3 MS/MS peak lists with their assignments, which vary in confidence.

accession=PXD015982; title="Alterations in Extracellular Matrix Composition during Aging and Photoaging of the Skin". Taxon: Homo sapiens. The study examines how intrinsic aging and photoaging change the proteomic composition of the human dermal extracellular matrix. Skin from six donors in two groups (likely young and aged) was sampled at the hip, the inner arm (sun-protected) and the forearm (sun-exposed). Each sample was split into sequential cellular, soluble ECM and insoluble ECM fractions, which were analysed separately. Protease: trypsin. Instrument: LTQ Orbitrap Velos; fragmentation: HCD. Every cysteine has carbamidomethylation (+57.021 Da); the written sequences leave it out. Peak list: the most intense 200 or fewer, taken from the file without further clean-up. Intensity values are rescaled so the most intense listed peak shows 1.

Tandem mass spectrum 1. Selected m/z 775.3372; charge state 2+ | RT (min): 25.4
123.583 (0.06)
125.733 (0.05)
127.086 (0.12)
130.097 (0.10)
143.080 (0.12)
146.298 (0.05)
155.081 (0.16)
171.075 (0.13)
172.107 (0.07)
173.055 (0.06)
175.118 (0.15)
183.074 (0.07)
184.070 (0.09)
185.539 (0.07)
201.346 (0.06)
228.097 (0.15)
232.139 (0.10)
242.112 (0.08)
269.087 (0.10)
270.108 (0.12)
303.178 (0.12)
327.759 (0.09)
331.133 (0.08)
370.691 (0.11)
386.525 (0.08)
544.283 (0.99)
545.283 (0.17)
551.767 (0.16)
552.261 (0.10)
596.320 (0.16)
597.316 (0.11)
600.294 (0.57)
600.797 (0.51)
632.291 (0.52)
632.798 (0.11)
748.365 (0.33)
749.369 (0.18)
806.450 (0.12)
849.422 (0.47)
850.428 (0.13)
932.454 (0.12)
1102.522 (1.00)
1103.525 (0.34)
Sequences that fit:
1) GDGGPP[+15.9949]GM[+15.9949]TGFP[+15.9949]GAAGR (prob. 0.50)
2) GDGGP[+15.9949]P[+15.9949]GMTGFP[+15.9949]GAAGR (prob. 0.20)
Ion assignments (top candidate):
ion	m/z
int. GP-CO	127.086
int. AA	143.080
int. GP	155.081
int. P[+15.9949]G	171.075
b2+	173.055
y1+	175.118
y2+	232.139
int. P[+15.9949]GA	242.112
b4-H2O+	269.087
y3+	303.178
y6+	544.283
y6+ isotope	545.283
y13-CH4SO++	600.294
y13-CH4SO++ isotope	600.797
y13++	632.291
y13++ isotope	632.798
y8+	748.365
y8+ isotope	749.369
y9+	849.422
y9+ isotope	850.428
y10-CH4SO+	932.454
y12-CH4SO+	1102.522
y12-CH4SO+ isotope	1103.525

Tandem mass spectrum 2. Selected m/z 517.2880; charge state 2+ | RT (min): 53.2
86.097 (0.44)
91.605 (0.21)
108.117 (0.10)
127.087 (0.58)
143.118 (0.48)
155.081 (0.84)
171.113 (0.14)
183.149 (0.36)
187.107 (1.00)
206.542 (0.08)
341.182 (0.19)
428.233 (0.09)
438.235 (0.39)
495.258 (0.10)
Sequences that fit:
1) GLTGPIGPPGPA (prob. 0.90)
Peptide ends: one end was not made by the enzyme
Ion assignments:
ion	m/z
imm. L/I	86.097
int. GP-CO	127.087
a2+	143.118
int. GP	155.081
b2+	171.113
y2+	187.107
y4+	341.182
y5+	438.235
y6+	495.258

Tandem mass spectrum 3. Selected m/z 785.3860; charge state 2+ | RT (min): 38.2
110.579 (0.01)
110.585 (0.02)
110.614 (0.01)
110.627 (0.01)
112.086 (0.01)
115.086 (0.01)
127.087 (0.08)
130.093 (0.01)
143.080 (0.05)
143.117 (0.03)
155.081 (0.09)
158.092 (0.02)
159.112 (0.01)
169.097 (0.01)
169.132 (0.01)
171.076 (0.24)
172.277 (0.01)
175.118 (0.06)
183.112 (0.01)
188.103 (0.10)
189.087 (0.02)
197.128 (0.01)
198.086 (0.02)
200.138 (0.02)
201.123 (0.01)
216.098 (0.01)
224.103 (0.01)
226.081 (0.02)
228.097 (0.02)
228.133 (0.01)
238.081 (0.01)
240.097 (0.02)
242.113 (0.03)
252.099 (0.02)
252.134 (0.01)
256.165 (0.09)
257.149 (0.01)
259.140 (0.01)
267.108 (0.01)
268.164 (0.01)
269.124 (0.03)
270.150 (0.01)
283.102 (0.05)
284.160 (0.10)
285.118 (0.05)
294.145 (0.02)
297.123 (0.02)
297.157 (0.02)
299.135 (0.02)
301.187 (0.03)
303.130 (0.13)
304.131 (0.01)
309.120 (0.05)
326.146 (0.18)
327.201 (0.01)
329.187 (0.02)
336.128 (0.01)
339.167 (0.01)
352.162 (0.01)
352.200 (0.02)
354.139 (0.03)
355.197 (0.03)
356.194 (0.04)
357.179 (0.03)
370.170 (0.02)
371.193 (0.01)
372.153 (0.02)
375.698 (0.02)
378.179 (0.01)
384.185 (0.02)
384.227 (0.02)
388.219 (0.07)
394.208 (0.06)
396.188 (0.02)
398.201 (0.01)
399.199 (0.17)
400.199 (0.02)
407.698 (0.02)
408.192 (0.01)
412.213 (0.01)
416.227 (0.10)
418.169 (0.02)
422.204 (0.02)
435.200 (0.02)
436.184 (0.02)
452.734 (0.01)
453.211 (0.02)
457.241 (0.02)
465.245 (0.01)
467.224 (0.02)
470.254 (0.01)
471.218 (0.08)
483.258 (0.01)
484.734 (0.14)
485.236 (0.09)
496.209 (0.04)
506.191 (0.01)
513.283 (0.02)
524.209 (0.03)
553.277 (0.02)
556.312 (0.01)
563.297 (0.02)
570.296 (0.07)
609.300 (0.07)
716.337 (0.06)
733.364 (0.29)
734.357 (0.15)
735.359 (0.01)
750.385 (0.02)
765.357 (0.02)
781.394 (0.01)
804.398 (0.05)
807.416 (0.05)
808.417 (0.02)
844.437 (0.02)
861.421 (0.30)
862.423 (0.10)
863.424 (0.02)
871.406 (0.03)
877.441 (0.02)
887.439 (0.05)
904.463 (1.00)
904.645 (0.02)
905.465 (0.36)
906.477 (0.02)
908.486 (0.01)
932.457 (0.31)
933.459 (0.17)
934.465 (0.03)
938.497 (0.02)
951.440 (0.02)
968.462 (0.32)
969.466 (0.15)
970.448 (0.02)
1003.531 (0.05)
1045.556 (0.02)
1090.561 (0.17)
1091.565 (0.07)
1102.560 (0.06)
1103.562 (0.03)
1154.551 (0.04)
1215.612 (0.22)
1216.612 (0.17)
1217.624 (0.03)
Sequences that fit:
1) STGGISVPGPM[+15.9949]GPSGPR (prob. 0.55)
2) STGGISVPGP[+15.9949]MGPSGPR (prob. 0.10)
3) STGGISVP[+15.9949]GPMGPSGPR (prob. 0.05)
Ion assignments (top candidate):
ion	m/z
imm. R-NH3	112.086
y1-NH3+	158.092
b2-H2O+	171.076
y1+	175.118
b2+	189.087
int. TGG-H2O	198.086
int. TGG	216.098
int. GPS-H2O	224.103
b3-H2O+	228.097
int. GGI	228.133
int. GPS	242.113
int. PGP	252.134
int. SVP	284.160
b4-H2O+	285.118
int. GPSG	299.135
b4+	303.130
b4+ isotope	304.131
int. TGGI	329.187
int. PSGP	339.167
y8-CH4SO++	375.698
b5-H2O+	398.201
y4-NH3+	399.199
y4-NH3+ isotope	400.199
y8++	407.698
y8++ isotope	408.192
y10-CH4SO++	452.734
y10++	484.734
y10++ isotope	485.236
y5+	513.283
y6-NH3+	553.277
y6+	570.296
y16-NH3++	733.364
y8-CH4SO+	750.385
y9-CH4SO+	807.416
y9-CH4SO+ isotope	808.417
y9+	871.406
y10-CH4SO+	904.463
y10-CH4SO+ isotope	905.465
y10-CH4SO+ 2nd isotope	906.477
y10-NH3+	951.440
y10+	968.462
y10+ isotope	969.466
y11-CH4SO+	1003.531
y12-CH4SO+	1090.561
y12-CH4SO+ isotope	1091.565
b13+	1154.551